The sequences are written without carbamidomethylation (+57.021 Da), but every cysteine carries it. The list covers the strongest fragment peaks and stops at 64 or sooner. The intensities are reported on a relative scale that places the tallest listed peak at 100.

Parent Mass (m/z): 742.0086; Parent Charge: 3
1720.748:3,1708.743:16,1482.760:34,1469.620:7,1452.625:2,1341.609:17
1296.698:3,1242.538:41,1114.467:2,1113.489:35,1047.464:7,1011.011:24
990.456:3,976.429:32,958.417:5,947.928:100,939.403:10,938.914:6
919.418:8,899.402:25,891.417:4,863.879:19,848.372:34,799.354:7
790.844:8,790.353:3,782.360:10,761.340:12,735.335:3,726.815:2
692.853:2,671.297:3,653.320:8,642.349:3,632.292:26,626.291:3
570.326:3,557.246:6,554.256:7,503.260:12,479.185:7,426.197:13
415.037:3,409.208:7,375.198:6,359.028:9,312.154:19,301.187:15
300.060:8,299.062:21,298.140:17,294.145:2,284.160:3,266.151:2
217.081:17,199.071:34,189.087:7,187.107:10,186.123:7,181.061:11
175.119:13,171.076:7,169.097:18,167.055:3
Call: ESLPAEQQVEHQSEEQAER (99%)
Calculated monoisotopic mass: 2223.0040 Da
Error: -0.0 ppm
Intensity explained: 72%
Backbone bonds with an ion: 16 of 18
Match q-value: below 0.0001
Taxon: Sordaria macrospora
Fragment annotation: 169.097 -> internal PA; 175.119 -> y1; 189.087 -> a2; 199.071 -> b2-H2O; 217.081 -> b2; 298.140 -> internal PAE; 312.154 -> b3-H2O; 375.198 -> y3; 409.208 -> b4-H2O; 426.197 -> internal PAEQ; 503.260 -> y4; 554.256 -> internal PAEQQ; 557.246 -> y9²⁺; 632.292 -> y5; 653.320 -> internal PAEQQV; 671.297 -> y11²⁺; 726.815 -> y12-NH3²⁺; 735.335 -> y12²⁺; 761.340 -> y6; 790.353 -> y13-H2O²⁺; 790.844 -> y13-NH3²⁺; 799.354 -> y13²⁺; 848.372 -> y7; 863.879 -> y14²⁺; 899.402 -> y15²⁺; 938.914 -> y16-H2O²⁺; 939.403 -> y16-NH3²⁺; 947.928 -> y16²⁺; 958.417 -> y8-H2O; 976.429 -> y8; 1113.489 -> y9; 1242.538 -> y10; 1341.609 -> y11; 1452.625 -> y12-NH3; 1708.743 -> y14-H2O

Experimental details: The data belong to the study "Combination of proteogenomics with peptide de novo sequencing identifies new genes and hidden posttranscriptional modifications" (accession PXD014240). The sample was obtained from Sordaria macrospora. The sample: strain: R19027 (wild type); genotype: wild type; genome: PRJNA391581; material: mycelium; time: 7 days; medium: BMM liquid medium; method: trypsin digestion, pH 8. Enzymatic digestion was performed using trypsin.